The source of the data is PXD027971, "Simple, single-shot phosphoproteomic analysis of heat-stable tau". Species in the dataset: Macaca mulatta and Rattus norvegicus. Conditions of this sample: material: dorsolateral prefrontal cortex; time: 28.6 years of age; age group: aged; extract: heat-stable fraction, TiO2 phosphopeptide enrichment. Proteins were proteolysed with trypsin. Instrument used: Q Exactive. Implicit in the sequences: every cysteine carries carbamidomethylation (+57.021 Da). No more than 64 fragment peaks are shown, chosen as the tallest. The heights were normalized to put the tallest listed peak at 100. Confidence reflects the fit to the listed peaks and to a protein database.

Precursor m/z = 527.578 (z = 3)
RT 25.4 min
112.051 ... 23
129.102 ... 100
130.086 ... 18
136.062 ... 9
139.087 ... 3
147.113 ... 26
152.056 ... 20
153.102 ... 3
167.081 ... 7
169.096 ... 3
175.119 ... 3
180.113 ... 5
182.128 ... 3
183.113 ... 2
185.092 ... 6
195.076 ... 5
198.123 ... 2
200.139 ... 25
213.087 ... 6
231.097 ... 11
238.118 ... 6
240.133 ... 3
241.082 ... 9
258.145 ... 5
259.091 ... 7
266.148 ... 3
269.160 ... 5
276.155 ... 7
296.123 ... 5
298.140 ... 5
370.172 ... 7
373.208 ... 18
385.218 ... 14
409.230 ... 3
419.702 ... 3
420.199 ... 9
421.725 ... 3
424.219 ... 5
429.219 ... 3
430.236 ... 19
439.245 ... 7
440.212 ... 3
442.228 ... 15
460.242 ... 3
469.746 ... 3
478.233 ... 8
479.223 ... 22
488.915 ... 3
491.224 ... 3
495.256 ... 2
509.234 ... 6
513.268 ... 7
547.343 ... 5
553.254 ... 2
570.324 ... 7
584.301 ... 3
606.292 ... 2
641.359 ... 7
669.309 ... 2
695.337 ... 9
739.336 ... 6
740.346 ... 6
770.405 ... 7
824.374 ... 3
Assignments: [(147.113, "y1"), (276.155, "y2"), (373.208, "y3"), (739.336, "y6"), (370.172, "y6++"), (259.091, "b2"), (129.102, "y1-H2O"), (130.086, "y1-NH3"), (258.145, "y2-H2O"), (442.228, "y4-H3PO4"), (570.324, "y5-H3PO4"), (641.359, "y6-H3PO4"), (770.405, "y7-H3PO4"), (469.746, "y9-H3PO4++"), (513.268, "y10-H3PO4++"), (553.254, "y10-H2O++"), (241.082, "b2-H2O"), (440.212, "b4-H2O"), (695.337, "b7-H2O"), (824.374, "b8-H2O"), (231.097, "a2"), (298.140, "int. PAE")]
Leading candidate: EEAKSPAEAKS(ph)PEK (prob. 99%)
Modified residues: phosphorylation on S11; Molecular formula: C63H106N17O28P; Neutral mass: 1579.712 Da; Stretches of unproven order: A3-E8, A9-S11